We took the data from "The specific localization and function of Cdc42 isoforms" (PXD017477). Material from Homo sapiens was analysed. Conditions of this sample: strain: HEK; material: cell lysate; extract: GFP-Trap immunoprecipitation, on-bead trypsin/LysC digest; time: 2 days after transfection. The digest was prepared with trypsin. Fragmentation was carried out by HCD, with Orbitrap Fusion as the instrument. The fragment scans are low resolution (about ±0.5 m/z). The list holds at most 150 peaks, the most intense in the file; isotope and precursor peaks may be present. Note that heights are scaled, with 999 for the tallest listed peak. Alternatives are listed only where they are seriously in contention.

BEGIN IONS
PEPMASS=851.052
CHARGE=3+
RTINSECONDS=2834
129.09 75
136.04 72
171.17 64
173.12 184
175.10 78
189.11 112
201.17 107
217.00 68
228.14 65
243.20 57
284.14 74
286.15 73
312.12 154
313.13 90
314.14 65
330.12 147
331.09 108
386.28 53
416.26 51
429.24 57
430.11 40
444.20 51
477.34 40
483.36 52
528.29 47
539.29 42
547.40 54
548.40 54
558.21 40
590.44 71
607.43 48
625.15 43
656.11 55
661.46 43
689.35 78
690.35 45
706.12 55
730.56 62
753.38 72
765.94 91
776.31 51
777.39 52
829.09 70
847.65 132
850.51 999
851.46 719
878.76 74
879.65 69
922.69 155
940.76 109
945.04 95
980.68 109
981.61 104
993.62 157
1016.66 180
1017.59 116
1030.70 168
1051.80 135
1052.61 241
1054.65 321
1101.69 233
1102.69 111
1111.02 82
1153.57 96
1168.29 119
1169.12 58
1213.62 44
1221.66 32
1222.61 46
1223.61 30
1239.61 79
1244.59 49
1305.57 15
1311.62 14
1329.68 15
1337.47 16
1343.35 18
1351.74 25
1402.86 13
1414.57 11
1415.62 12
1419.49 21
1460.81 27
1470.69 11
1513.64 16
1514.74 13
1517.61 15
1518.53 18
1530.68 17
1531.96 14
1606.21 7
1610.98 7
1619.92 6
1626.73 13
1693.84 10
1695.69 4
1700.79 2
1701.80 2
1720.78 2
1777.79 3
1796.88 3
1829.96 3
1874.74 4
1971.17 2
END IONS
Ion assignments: 590.44 is y4 | 689.35 is y5 | 1213.62 is y10 | 607.43 is y10(2+) | 730.56 is y12(2+) | 1530.68 is y13 | 765.94 is y13(2+) | 1693.84 is y14 | 847.65 is y14(2+) | 940.76 is y15(2+) | 1054.65 is y18(2+) | 1111.02 is y19(2+) | 1168.29 is y21(2+) | 217.00 is b2 | 444.20 is b5 | 558.21 is b7 | 129.09 is y1-H2O | 286.15 is y2-NH3 | 1311.62 is y11-NH3 | 1513.64 is y13-NH3 | 483.36 is b6-H2O | 189.11 is a2 | 416.26 is a5 | 136.04 is immonium Y | 690.35 is y5 13C | 1514.74 is y13-NH3 13C
Candidate: SEGGLGGNWYAMDNSGEHVTWRK [0.99]
Mods: none
Theoretical neutral mass: 2550.1346 Da
Explained intensity: 23%
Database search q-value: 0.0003
Protein's organism: Homo sapiens
Order not fixed by the main ion series: S1-E2, M12-D13, N14-H18, T20-K23